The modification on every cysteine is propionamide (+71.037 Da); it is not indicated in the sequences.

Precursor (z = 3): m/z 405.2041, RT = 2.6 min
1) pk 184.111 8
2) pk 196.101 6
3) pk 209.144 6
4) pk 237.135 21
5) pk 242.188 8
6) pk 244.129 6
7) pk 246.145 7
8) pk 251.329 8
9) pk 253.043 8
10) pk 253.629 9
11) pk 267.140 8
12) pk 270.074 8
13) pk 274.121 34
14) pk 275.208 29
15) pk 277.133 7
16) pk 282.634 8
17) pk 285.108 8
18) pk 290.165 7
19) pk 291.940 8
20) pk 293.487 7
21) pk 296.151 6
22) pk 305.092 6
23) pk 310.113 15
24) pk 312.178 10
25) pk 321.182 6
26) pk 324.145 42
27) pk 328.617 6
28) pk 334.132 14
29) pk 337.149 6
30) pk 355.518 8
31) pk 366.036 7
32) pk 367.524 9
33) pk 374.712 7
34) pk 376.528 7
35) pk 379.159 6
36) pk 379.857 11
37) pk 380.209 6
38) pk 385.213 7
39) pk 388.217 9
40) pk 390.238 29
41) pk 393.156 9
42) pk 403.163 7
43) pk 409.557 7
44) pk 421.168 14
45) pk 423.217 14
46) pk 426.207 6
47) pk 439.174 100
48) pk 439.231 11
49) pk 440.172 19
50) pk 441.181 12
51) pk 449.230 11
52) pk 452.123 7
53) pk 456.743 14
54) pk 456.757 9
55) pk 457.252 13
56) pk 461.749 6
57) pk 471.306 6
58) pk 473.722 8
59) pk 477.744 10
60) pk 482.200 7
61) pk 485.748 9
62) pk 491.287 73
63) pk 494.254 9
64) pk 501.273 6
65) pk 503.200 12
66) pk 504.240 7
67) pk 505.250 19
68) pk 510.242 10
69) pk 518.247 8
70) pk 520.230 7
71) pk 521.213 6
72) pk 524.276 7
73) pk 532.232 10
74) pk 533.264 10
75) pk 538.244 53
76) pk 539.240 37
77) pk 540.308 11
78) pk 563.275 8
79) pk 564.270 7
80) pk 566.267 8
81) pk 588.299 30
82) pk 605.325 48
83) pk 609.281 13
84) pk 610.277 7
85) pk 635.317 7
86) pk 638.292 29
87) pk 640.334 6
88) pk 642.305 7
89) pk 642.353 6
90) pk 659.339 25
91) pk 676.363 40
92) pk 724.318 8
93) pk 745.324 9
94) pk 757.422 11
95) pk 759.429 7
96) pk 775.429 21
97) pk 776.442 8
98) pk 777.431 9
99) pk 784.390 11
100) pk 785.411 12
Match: DWHVANTDKK (confident, 99%)
Modifications: none
Elemental formula: C53H80N16O17
Precursor mass error: +1.4 ppm
Explained intensity: 48%
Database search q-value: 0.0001
From protein: Transaldolase (TALDO1, P37837)
Protein's organism: Homo sapiens
Measured neutral mass: 1212.590 Da
Ions assigned: 237.135 (y4-H2O++); 244.129 (internal-DK); 246.145 (y4++); 274.121 (a2+); 275.208 (y2+); 296.151 (internal-WH-CO); 324.145 (internal-WH); 388.217 (y7++); 390.238 (y3+); 421.168 (b3-H2O+); 423.217 (internal-WHV); 439.174 (b3+); 456.743 (y8++); 491.287 (y4+); 494.254 (internal-WHVA); 520.230 (b4-H2O+); 538.244 (b4+); 588.299 (y5-NH3+); 605.325 (y5+); 609.281 (b5+); 659.339 (y6-NH3+); 676.363 (y6+); 757.422 (y7-H2O+); 775.429 (y7+)

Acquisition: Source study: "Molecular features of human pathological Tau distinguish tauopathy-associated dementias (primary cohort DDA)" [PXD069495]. The sample material stems from Homo sapiens. Recorded for this sample: material: cerebral cortex; clinical group: Alzheimer disease; extract: sarkosyl-insoluble fraction. The enzyme used for digestion was trypsin. Instrument of acquisition: timsTOF Pro.